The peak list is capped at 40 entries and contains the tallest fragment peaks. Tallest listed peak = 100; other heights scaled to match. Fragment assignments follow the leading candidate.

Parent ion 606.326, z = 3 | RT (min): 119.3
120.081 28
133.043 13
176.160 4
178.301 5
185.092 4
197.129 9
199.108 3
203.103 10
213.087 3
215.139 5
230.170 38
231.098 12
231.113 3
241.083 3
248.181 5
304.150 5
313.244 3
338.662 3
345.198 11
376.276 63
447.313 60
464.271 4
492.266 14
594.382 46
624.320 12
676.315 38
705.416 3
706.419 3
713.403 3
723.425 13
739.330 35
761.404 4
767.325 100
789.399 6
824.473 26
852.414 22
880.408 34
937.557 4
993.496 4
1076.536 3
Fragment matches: y1 (376.276) | y2 (447.313) | y3 (594.382) | y4 (723.425) | y5 (824.473) | y6 (937.557) | b1 (345.198) | b2 (492.266) | b4 (767.325) | b5 (880.408) | b6 (993.496) | y4-H2O (705.416) | b7-H2O (1076.536) | a2 (464.271) | a4 (739.330) | a5 (852.414) | internal IT-H2O (197.129) | internal TE-CO (203.103) | internal TE-H2O (213.087) | internal IT (215.139) | internal TE (231.098) | imm. F (120.081) | imm. C(cam) (133.043) | tag ion (230.170)
Putative IDs: {"(tmt)-DFDC(cam)IITEFAK(tmt)": "almost certain"}
Monoisotopic mass: 1815.9483 Da | Bonds covered: 9 of 10 | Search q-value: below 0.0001 | From protein: Leucine-rich glioma-inactivated protein 1 (Lgi1, Q9JIA1) | Protein positions: 218-228 | Organism: Mus musculus | Observed mass: 1815.956 Da | Order taken from the database: D3-C4

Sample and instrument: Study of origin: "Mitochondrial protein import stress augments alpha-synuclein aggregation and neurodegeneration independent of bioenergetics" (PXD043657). The origin of the sample is Mus musculus. The sample: material: spinal cord, Triton X-100 insoluble fraction; extract: 0.5% Triton X-100 insoluble fraction. Digestion of the proteins employed trypsin. Measured on Orbitrap Fusion Lumos.